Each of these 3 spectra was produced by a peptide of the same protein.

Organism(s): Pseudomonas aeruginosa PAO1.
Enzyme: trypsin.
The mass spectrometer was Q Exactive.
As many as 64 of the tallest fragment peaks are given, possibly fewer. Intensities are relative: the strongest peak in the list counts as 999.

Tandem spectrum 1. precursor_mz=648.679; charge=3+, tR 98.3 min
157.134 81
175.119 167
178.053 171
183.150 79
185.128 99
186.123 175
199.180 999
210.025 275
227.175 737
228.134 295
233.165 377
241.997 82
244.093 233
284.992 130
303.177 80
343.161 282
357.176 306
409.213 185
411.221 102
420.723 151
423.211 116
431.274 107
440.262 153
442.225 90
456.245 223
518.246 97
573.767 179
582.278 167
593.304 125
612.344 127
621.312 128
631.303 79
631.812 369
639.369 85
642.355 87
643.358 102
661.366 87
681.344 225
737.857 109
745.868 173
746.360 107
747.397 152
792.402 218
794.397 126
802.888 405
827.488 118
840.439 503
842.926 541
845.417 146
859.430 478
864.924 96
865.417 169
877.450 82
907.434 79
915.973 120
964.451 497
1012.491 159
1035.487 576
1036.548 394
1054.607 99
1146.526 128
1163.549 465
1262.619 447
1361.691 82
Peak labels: 175.12 = y1; 199.18 = a2; 227.18 = b2; 228.13 = int LN; 244.09 = int NE; 303.18 = y2; 343.16 = int NEV; 357.18 = int LNE; 431.27 = y3; 456.25 = int LNEV; 518.25 = y9^2+; 573.77 = y10-NH3^2+; 582.28 = y10^2+; 631.81 = y11^2+; 643.36 = y5-H2O; 661.37 = y5; 681.34 = y12^2+; 745.87 = y13^2+; 792.40 = y6; 802.89 = y14^2+; 859.43 = y15^2+; 907.43 = y7; 915.97 = y16^2+; 964.45 = y8; 1035.49 = y9; 1146.53 = y10-NH3; 1163.55 = y10; 1262.62 = y11; 1361.69 = y12
ID: ILLNEVVQAGDMTEKQR, probability 99%

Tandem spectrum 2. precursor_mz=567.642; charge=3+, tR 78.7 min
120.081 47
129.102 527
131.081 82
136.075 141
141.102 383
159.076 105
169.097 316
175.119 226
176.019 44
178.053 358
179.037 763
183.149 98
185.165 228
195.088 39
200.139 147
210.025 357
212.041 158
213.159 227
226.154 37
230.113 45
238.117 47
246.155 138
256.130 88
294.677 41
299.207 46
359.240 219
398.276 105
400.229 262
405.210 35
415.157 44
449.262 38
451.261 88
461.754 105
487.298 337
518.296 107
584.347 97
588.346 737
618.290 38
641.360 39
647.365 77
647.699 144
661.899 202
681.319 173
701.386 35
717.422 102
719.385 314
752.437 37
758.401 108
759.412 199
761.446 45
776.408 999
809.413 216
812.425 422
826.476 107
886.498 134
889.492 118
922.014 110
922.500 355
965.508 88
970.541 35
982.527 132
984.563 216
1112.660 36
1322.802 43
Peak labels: 141.10 = b3-H2O^2+; 175.12 = y1; 200.14 = b2; 230.11 = int TQ; 246.16 = y2; 294.68 = y5^2+; 299.21 = b3; 359.24 = y3; 398.28 = b4; 487.30 = y4; 588.35 = y5; 641.36 = b7; 719.39 = y6; 758.40 = y7-H2O; 776.41 = y7; 812.43 = b9; 889.49 = y8; 965.51 = b11-NH3; 982.53 = b11
ID: AKVVGEGGNLGMTQLAR, probability 99%

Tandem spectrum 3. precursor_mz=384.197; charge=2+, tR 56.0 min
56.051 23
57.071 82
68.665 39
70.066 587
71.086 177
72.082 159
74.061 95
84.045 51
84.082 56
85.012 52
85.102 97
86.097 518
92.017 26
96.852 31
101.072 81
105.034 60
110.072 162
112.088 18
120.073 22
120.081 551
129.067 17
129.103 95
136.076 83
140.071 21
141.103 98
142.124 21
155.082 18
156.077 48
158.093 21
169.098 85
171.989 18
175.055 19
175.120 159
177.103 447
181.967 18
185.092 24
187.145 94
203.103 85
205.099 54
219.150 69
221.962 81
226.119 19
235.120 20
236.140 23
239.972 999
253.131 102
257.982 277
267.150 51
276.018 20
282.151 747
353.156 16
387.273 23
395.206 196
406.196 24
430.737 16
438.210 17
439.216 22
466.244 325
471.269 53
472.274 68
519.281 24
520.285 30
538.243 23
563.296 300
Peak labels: 70.07 = imm(P); 101.07 = int AG-CO; 112.09 = imm(R-NH3); 120.08 = imm(F); 129.07 = int AG; 136.08 = imm(Y); 141.10 = int PA-CO; 158.09 = y1-NH3; 169.10 = int PA; 175.12 = y1; 177.10 = a2; 205.10 = b2; 226.12 = int PAG; 282.15 = y5^2+; 395.21 = y3; 466.24 = y4; 563.30 = y5
ID: GFPAGYR, probability 95%

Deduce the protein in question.
NAD-specific glutamate dehydrogenase (gdhB, Q9HZE0).